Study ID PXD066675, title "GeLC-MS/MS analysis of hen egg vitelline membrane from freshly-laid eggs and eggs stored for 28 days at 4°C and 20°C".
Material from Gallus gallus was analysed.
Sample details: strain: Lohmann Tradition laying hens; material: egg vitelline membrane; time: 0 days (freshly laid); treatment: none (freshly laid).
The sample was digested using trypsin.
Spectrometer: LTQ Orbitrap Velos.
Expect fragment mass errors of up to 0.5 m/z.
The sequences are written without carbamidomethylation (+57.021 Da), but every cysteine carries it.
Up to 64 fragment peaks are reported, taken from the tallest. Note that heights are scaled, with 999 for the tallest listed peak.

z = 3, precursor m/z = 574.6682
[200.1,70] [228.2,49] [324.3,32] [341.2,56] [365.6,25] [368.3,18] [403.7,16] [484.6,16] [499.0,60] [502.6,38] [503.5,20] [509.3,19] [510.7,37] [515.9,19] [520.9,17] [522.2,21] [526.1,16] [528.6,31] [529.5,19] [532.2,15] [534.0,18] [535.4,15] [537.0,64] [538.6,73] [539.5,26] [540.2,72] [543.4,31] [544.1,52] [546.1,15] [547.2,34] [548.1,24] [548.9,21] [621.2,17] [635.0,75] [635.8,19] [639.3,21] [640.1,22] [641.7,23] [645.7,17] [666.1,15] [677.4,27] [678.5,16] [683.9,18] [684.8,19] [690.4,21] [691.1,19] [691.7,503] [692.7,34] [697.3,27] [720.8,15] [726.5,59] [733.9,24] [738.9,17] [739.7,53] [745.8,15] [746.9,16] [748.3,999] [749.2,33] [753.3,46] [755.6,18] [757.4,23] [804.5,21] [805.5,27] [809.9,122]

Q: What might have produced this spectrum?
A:
* NLLLNHIVKDQLSSK, probability 0.99

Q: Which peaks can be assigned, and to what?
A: y6 (677.4) | y7 (805.5) | y11^2 (635.0) | y12^2 (691.7) | y13^2 (748.3) | y14^2 (804.5) | b2 (228.2) | b3 (341.2) | a2 (200.1) | y6+i (678.5)

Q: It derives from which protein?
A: Transforming growth factor-beta-induced protein ig-h3 (TGFBI, A0A8V0YG54), residues 445 to 459; it is shared, with other genes numbering 1.